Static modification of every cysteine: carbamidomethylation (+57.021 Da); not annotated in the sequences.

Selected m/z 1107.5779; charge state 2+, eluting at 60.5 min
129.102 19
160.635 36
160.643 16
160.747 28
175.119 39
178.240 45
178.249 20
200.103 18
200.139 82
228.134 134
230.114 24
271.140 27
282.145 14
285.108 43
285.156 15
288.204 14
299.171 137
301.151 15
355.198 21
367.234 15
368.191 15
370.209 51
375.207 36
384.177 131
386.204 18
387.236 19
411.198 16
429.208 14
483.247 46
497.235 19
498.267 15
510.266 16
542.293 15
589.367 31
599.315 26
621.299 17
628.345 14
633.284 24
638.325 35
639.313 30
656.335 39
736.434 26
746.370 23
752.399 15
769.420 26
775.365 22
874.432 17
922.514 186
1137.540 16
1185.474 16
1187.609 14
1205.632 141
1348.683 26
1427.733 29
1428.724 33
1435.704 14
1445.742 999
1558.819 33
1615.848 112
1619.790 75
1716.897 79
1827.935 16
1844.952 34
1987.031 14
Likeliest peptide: NIAAQTGIPE(me)PADWFSTLLR
P(correct): 0.90
Not ruled out: none in contention
PTMs: methylation on E10
Theoretical neutral mass: 2213.1481 Da
Precursor error: -3.1 ppm
Share of listed intensity explained: 75%
Bonds covered: 14 of 19
From protein: YicC family protein (CTM62_07015, A0A2D3L7D2)
Taxon: Prevotella intermedia
Fragment matches:
129.102 19 unassigned
160.635 36 unassigned
160.643 16 unassigned
160.747 28 unassigned
175.119 39 y1
178.240 45 unassigned
178.249 20 unassigned
200.103 18 int. AQ
200.139 82 a2
228.134 134 b2
230.114 24 int. QT
271.140 27 int. AAQ
282.145 14 b3-NH3
285.108 43 unassigned
285.156 15 unassigned
288.204 14 y2
299.171 137 b3
301.151 15 int. AQT
355.198 21 unassigned
367.234 15 unassigned
368.191 15 unassigned
370.209 51 b4
375.207 36 unassigned
384.177 131 unassigned
386.204 18 unassigned
387.236 19 unassigned
411.198 16 unassigned
429.208 14 unassigned
483.247 46 unassigned
497.235 19 unassigned
498.267 15 b5
510.266 16 unassigned
542.293 15 unassigned
589.367 31 y5
599.315 26 b6
621.299 17 unassigned
628.345 14 a7
633.284 24 unassigned
638.325 35 b7-H2O
639.313 30 b7-NH3
656.335 39 b7
736.434 26 y6
746.370 23 unassigned
752.399 15 b8-NH3
769.420 26 b8
775.365 22 unassigned
874.432 17 unassigned
922.514 186 y7
1137.540 16 unassigned
1185.474 16 unassigned
1187.609 14 unassigned
1205.632 141 y10
1348.683 26 y11
1427.733 29 y12-H2O
1428.724 33 y12-NH3
1435.704 14 unassigned
1445.742 999 y12
1558.819 33 y13
1615.848 112 y14
1619.790 75 unassigned
1716.897 79 y15
1827.935 16 y16-NH3
1844.952 34 y16
1987.031 14 y18

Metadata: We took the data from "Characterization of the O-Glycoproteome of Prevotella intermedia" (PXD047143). Sample organism: Prevotella intermedia ATCC 25611 = DSM 20706. Digestion of the proteins employed trypsin. How were the spectra acquired? On Orbitrap Fusion Lumos, using HCD.